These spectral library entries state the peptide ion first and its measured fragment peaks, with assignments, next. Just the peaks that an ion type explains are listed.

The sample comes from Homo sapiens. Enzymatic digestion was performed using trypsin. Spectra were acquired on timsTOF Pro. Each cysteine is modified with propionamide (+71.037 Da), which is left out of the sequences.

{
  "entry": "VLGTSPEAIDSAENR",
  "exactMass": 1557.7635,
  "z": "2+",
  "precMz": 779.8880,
  "mz_values": [371.227, 418.203, 440.253, 489.240, 542.755, 551.259, 576.262, 594.781, 664.812, 770.881, 804.386, 868.471, 875.418, 1004.456, 1101.519, 1188.547, 1289.589, 1346.626],
  "intensity_values": [52, 65, 83, 35, 94, 186, 48, 114, 42, 139, 192, 65, 222, 119, 999, 370, 66, 148],
  "ann": ["b4", "y3", "b5-H2O", "y4", "y10-NH3²⁺", "y10²⁺", "y5", "y11²⁺", "y13-H2O²⁺", "prec-H2O²⁺", "y7", "b9", "y8", "y9", "y10", "y11", "y12", "y13"]
}
ID confidence: secure, 99%

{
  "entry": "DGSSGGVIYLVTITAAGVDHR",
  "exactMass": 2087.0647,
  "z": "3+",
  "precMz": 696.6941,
  "mz_values": [312.179, 329.108, 443.150, 542.223, 560.238, 583.295, 654.330, 655.304, 673.316, 725.371, 756.403, 764.928, 826.415, 836.375, 939.500, 949.458, 1040.549, 1048.541, 1139.617, 1252.697, 1415.764, 1724.948, 1741.964],
  "intensity_values": [348, 80, 113, 228, 92, 479, 734, 138, 95, 704, 112, 80, 999, 239, 414, 140, 916, 80, 621, 348, 585, 148, 197],
  "ann": ["y2", "b4-H2O", "b6-H2O", "b7-H2O", "b7", "y5", "y6", "b8-H2O", "b8", "y7", "y14-NH3²⁺", "y14²⁺", "y8", "b9", "y9", "b10", "y10", "b11", "y11", "y12", "y13", "y17-NH3", "y17"]
}
ID confidence: secure, 99%

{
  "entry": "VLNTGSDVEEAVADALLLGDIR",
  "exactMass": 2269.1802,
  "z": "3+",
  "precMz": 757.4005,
  "mz_values": [288.200, 460.254, 573.333, 670.305, 686.418, 786.402, 799.507, 870.538, 915.444, 985.572, 1027.449, 1044.487, 1056.605, 1115.518, 1155.662, 1471.688, 1681.831],
  "intensity_values": [276, 956, 410, 162, 951, 459, 525, 411, 297, 579, 298, 455, 999, 693, 307, 386, 192],
  "ann": ["y2", "y4", "y5", "b7-NH3", "y6", "b8", "y7", "y8", "b9", "y9", "b10-NH3", "b10", "y10", "b11", "y11", "b15", "y16-NH3"]
}
ID confidence: secure, 99%

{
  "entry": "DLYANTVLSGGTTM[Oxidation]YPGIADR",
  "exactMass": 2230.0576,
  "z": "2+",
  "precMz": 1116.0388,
  "mz_values": [290.148, 349.154, 361.186, 392.184, 463.222, 474.270, 531.291, 549.269, 577.265, 628.344, 660.297, 678.312, 749.385, 759.366, 777.381, 791.407, 862.464, 872.455, 873.439, 890.464, 938.442, 959.475, 977.496, 1016.507, 1034.519, 1039.488, 1091.539, 1140.536, 1174.573, 1192.585, 1197.557, 1236.565, 1254.579, 1277.616, 1323.602, 1341.610, 1422.655, 1436.680, 1440.669, 1454.694, 1553.762, 1586.714, 1603.730, 1654.811, 1768.857, 1821.881, 1839.897, 1984.942, 2002.959, 2231.069],
  "intensity_values": [67, 36, 303, 139, 132, 29, 58, 52, 120, 999, 229, 338, 62, 573, 368, 383, 31, 74, 238, 331, 141, 191, 237, 96, 49, 208, 70, 139, 29, 75, 247, 27, 580, 41, 41, 688, 59, 29, 55, 578, 132, 41, 114, 54, 90, 55, 143, 47, 136, 857],
  "ann": ["y2", "int. YAN", "y3", "b3", "b4", "y4", "y5", "a5", "b5", "y6", "b6-H2O", "b6", "a7", "b7-H2O", "b7", "y7", "a8", "b8-H2O", "b8-NH3", "b8", "y8", "b9-H2O", "b9", "b10-H2O", "b10", "y9", "b11", "y10", "b12-H2O", "b12", "y11", "y12-H2O", "y12", "y13-CH4SO", "y13-H2O", "y13", "b14-H2O", "y14-H2O", "b14", "y14", "y15", "b15-NH3", "b15", "y16", "y17", "y18-H2O", "y18", "y19-H2O", "y19", "prec"]
}
ID confidence: secure, 99%